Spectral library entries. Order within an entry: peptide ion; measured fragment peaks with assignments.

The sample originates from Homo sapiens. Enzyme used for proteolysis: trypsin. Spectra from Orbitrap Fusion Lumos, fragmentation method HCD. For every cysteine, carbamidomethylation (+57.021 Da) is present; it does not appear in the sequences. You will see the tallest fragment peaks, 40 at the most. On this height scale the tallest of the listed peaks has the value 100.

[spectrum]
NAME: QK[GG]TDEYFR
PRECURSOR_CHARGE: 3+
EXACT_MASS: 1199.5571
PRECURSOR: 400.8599
(110.071 25)
(115.050 17)
(115.086 10)
(120.080 47) [F immonium]
(129.102 100)
(130.049 10)
(130.086 18)
(136.075 60) [Y immonium]
(141.102 42)
(143.118 17)
(147.113 23)
(159.091 25)
(171.113 17)
(175.119 42) [y1]
(178.204 16)
(178.223 54)
(214.118 16)
(233.165 12)
(242.187 13)
(271.141 11)
(274.188 18)
(275.206 10)
(297.156 17)
(305.160 18) [y2-NH3]
(322.188 79) [y2]
(354.178 14) [b2-NH3]
(380.197 10)
(382.542 17)
(416.214 13)
(418.997 18)
(466.253 11)
(485.251 47) [y3]
(556.248 16)
(559.300 19)
(596.286 17) [y4-H2O]
(614.295 28) [y4]
(729.325 13) [y5]
(830.372 11) [y6]
(831.373 13)
(932.508 15)
Est. probability: 99%

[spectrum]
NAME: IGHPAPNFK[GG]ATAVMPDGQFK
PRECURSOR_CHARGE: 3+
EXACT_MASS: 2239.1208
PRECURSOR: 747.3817
(178.210 71)
(178.229 30)
(308.172 56) [b3]
(455.638 8)
(476.262 22) [b5]
(479.262 24) [y4]
(538.785 10) [b9^2+]
(544.283 10)
(595.293 12)
(602.312 8)
(643.338 8)
(687.356 16) [b7]
(691.343 100) [y6]
(709.890 9) [b13^2+]
(822.382 55) [y7]
(834.424 24) [b8]
(843.446 9)
(851.455 34)
(882.949 16) [y15^2+]
(921.451 47) [y8]
(966.983 21) [y17^2+]
(992.493 32) [y9]
(1023.573 11)
(1076.554 12) [b9]
(1077.580 12)
(1093.541 41) [y10]
(1147.599 11) [b10]
(1164.575 37) [y11]
(1543.557 9)
Est. probability: 99%